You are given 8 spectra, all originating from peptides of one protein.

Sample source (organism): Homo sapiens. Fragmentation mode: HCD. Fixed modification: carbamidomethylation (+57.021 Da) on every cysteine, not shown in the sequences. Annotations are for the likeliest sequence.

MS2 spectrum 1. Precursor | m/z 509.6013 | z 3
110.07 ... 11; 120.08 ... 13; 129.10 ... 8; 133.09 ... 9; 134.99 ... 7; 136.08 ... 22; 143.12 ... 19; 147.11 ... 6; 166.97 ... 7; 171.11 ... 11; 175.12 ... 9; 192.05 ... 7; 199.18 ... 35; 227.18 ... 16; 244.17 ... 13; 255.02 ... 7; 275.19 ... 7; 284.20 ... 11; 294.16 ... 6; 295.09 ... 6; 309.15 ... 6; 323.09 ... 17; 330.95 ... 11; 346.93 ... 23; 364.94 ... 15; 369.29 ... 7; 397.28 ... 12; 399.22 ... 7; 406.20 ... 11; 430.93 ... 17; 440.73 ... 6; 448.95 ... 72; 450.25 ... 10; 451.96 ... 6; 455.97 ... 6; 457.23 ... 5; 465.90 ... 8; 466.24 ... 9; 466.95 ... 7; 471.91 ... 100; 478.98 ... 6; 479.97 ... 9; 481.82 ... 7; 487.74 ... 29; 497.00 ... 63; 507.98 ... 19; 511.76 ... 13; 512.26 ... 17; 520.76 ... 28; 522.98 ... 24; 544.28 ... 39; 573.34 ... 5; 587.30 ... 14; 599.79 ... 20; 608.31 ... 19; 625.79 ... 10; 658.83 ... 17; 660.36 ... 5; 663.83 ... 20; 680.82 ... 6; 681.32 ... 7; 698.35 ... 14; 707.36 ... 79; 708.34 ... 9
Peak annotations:
ion	m/z
y1	175.12
y3	450.25
y4	587.30
y4²⁺	294.16
y6²⁺	406.20
y7²⁺	487.74
y8²⁺	544.28
y9²⁺	608.31
y10²⁺	658.83
y11²⁺	707.36
y11³⁺	471.91
y9-NH3²⁺	599.79
y11-H2O²⁺	698.35
a3	284.20
imm. H	110.07
imm. F	120.08
imm. Y	136.08
Putative peptide: IPTQLYSHHFQR (99%)

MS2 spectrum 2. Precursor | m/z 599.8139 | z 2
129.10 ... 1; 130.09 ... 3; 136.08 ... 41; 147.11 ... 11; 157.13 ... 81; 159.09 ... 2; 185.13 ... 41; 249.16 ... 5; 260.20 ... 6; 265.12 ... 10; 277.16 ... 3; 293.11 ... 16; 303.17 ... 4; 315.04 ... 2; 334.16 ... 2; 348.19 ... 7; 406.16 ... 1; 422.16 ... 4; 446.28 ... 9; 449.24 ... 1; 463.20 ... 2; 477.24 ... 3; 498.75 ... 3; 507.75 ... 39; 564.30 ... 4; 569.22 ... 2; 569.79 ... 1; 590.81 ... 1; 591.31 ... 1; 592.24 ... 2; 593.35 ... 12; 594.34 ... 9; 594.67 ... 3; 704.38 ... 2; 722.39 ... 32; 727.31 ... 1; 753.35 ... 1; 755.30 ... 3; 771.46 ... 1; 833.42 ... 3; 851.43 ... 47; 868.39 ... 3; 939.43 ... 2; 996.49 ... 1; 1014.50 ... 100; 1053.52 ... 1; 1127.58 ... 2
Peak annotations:
ion	m/z
y1	147.11
y2	260.20
y3	446.28
y4	593.35
y5	722.39
y6	851.43
y7	1014.50
y7²⁺	507.75
y8	1127.58
y8²⁺	564.30
b2	185.13
b3	348.19
b4	477.24
b6	753.35
b7	939.43
y1-H2O	129.10
y1-NH3	130.09
y5-H2O	704.38
y6-H2O	833.42
y7-H2O	996.49
y7-H2O²⁺	498.75
a2	157.13
a4	449.24
p-H2O²⁺	590.81
int. LY-CO	249.16
int. YE-CO	265.12
int. LY	277.16
int. YE	293.11
int. FW	334.16
int. EEF	406.16
int. YEE	422.16
int. EFW	463.20
int. EEFW	592.24
imm. Y	136.08
imm. W	159.09
p-H2O²⁺ isotope	591.31
Putative peptide: ALYEEFWIK (99%)

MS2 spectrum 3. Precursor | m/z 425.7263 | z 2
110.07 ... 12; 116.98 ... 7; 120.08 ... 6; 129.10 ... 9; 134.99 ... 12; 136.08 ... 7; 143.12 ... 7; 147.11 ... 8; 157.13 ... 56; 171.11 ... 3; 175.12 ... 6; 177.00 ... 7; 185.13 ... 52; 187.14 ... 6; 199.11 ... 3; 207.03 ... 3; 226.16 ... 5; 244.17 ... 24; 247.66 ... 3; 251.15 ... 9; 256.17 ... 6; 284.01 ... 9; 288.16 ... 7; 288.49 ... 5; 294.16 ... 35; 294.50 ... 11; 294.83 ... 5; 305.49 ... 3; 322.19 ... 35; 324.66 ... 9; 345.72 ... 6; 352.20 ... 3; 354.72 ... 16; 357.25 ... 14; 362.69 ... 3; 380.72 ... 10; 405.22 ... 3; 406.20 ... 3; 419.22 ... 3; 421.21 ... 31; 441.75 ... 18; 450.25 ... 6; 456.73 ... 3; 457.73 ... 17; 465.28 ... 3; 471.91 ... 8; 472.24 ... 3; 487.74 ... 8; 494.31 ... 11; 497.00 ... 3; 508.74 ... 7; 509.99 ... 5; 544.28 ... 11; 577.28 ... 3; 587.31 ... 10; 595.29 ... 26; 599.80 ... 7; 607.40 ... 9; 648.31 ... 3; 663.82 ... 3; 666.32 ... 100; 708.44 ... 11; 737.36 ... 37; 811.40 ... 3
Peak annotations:
ion	m/z
y1	175.12
y2	322.19
y5	595.29
y6	666.32
y7	737.36
b2	185.13
b3	256.17
y5-H2O	577.28
y6-H2O	648.31
y6-H2O²⁺	324.66
a2	157.13
imm. F	120.08
Putative peptide: LAAGTDFR (98%)

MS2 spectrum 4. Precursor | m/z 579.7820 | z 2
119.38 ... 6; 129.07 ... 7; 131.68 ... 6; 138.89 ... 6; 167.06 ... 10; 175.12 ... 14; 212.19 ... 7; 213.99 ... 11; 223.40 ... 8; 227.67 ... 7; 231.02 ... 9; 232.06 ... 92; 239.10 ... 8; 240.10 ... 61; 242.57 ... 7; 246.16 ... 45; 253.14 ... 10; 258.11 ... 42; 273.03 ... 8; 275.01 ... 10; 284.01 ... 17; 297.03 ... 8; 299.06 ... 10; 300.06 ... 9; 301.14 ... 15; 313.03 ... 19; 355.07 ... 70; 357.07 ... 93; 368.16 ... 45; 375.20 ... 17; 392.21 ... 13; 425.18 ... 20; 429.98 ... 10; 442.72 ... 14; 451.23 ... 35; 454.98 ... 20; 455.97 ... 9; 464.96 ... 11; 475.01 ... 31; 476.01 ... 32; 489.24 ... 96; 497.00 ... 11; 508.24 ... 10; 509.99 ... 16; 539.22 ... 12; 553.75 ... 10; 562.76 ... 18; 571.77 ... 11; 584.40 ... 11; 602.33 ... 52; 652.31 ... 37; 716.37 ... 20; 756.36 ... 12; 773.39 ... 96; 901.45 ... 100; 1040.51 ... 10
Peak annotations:
ion	m/z
y1	175.12
y2	246.16
y3	375.20
y4	489.24
y5	602.33
y6	716.37
y7	773.39
y8	901.45
y8²⁺	451.23
b2	258.11
y7-NH3	756.36
b2-H2O	240.10
b3-H2O	368.16
b4-H2O	425.18
b5-H2O	539.22
b6-H2O	652.31
Putative peptide: EQQGNINEAR (99%)

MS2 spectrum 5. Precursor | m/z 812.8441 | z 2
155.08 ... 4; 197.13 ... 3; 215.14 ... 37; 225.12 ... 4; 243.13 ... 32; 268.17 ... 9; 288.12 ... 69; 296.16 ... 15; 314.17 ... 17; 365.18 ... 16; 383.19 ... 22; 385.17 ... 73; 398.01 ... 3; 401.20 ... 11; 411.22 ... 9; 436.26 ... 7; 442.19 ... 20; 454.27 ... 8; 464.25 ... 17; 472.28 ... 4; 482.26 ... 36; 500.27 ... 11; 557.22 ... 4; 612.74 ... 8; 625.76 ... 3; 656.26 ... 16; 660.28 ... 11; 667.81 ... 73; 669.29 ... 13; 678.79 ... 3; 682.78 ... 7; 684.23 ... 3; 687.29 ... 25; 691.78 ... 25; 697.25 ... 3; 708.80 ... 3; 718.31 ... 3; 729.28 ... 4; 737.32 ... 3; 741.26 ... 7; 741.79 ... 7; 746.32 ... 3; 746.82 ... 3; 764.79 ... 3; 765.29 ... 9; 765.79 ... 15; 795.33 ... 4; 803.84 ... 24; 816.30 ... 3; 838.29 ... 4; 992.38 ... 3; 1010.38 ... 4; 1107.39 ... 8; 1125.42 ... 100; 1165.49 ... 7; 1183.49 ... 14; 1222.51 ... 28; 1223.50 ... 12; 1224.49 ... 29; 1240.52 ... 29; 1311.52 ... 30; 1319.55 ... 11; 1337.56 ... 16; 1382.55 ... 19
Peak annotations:
ion	m/z
y3	288.12
y4	385.17
y5	442.19
y6	557.22
y8	729.28
y9	816.30
y11	1010.38
y12	1125.42
y13	1224.49
y13²⁺	612.74
y14	1311.52
y14²⁺	656.26
y15	1382.55
y15²⁺	691.78
b2	243.13
b3	314.17
b4	401.20
b5	500.27
b12	1183.49
b13	1240.52
b14	1337.56
b14²⁺	669.29
b16²⁺	746.32
y11-H2O	992.38
y12-H2O	1107.39
y15-H2O²⁺	682.78
b2-H2O	225.12
b3-H2O	296.16
b4-H2O	383.19
b5-H2O	482.26
b12-H2O	1165.49
b13-H2O	1222.51
b13-NH3	1223.50
b14-H2O	1319.55
b14-H2O²⁺	660.28
b15-H2O²⁺	708.80
b16-H2O²⁺	737.32
a2	215.14
a5	472.28
p-H2O²⁺	803.84
int. GP	155.08
b16²⁺ isotope	746.82
Putative peptide: ELASVN(deam)GHSGDDGPPGD (99%)

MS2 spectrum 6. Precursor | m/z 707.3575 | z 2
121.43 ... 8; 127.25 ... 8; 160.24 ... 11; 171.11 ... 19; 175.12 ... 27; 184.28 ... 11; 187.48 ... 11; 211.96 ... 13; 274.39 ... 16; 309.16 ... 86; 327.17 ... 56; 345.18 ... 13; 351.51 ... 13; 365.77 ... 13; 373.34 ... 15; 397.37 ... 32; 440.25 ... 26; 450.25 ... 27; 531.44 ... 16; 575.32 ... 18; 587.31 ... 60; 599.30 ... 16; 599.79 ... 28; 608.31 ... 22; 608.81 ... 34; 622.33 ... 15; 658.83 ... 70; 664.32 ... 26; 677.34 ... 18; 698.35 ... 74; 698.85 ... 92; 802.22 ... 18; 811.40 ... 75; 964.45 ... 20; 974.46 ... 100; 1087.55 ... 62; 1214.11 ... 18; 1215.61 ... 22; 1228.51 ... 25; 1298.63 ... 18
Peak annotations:
ion	m/z
y1	175.12
y3	450.25
y4	587.31
y6	811.40
y7	974.46
y8	1087.55
y9	1215.61
y9²⁺	608.31
y10²⁺	658.83
b3	327.17
b4	440.25
y9-H2O²⁺	599.30
y9-NH3²⁺	599.79
y10-H2O	1298.63
b3-H2O	309.16
a2	171.11
p-H2O²⁺	698.35
p-H2O²⁺ isotope	698.85
Putative peptide: PTQLYSHHFQR (99%)

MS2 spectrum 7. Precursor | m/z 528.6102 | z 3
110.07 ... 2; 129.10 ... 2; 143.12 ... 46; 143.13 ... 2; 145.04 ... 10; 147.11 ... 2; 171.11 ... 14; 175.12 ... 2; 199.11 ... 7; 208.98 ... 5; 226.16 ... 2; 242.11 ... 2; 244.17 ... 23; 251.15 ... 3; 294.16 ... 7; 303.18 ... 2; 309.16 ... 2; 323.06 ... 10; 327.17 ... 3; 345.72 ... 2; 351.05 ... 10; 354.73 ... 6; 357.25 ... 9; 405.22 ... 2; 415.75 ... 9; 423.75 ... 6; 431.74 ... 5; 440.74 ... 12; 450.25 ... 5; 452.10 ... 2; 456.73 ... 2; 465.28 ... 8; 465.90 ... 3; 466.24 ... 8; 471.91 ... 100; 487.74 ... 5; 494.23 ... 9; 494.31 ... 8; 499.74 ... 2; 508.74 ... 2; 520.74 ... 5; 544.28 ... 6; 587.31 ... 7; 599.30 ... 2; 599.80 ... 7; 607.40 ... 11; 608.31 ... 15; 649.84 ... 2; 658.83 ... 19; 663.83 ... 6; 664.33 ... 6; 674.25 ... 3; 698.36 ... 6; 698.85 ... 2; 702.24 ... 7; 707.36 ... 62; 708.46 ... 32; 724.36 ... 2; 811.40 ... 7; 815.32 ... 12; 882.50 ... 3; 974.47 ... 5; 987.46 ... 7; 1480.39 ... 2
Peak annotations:
ion	m/z
y1	175.12
y2	303.18
y3	450.25
y4	587.31
y4²⁺	294.16
y5	724.36
y6	811.40
y7	974.47
y7²⁺	487.74
y8²⁺	544.28
y9²⁺	608.31
y10²⁺	658.83
y11²⁺	707.36
y11³⁺	471.91
b2	171.11
y9-H2O²⁺	599.30
y9-NH3²⁺	599.80
y11-H2O²⁺	698.36
y11-NH3²⁺	698.85
a2	143.12
int. PTQ-H2O	309.16
int. PTQ	327.17
imm. H	110.07
Putative peptide: GIPTQLYSHHFQR (99%)

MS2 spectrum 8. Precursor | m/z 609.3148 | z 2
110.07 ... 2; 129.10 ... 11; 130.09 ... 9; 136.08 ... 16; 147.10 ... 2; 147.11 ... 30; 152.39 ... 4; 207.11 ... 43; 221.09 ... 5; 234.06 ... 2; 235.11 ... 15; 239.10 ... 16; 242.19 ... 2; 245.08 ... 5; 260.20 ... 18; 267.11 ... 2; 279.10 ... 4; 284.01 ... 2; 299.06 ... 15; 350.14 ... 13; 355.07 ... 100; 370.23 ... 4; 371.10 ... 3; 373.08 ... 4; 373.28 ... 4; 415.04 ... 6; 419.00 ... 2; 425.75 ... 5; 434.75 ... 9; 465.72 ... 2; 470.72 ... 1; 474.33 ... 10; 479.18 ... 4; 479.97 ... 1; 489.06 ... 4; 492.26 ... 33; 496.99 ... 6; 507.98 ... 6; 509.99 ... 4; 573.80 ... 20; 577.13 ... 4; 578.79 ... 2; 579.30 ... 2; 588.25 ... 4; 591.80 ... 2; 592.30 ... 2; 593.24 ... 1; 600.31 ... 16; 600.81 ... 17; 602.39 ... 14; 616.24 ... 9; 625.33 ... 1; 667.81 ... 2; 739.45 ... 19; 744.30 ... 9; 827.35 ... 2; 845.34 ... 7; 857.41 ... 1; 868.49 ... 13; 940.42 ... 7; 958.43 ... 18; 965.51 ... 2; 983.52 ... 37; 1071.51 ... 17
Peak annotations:
ion	m/z
y1	147.11
y2	260.20
y3	373.28
y4	474.33
y5	602.39
y6	739.45
y6²⁺	370.23
y7	868.49
y7²⁺	434.75
y8	983.52
y8²⁺	492.26
y9²⁺	573.80
b2	235.11
b3	350.14
b4	479.18
b5	616.24
b6	744.30
b7	845.34
b8	958.43
b9	1071.51
y1-H2O	129.10
y1-NH3	130.09
y2-H2O	242.19
y7-H2O²⁺	425.75
y8-H2O	965.51
b8-H2O	940.42
a2	207.11
a5	588.25
p-H2O²⁺	600.31
int. DE	245.08
int. EH	267.11
int. YD	279.10
imm. H	110.07
imm. Y	136.08
Putative peptide: AYDEHQTLLK (99%)

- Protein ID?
  Pre-mRNA-processing factor 39 (PRPF39, Q86UA1).

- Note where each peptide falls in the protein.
  LAAGTDFR (197-204), GIPTQLYSHHFQR (234-246), IPTQLYSHHFQR (235-246), PTQLYSHHFQR (236-246), ELASVNGHSGDDGPPGD (271-287), ALYEEFWIK (384-392), EQQGNINEAR (432-441), AYDEHQTLLK (590-599).

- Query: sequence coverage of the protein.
  67 of 669 residues covered (10%).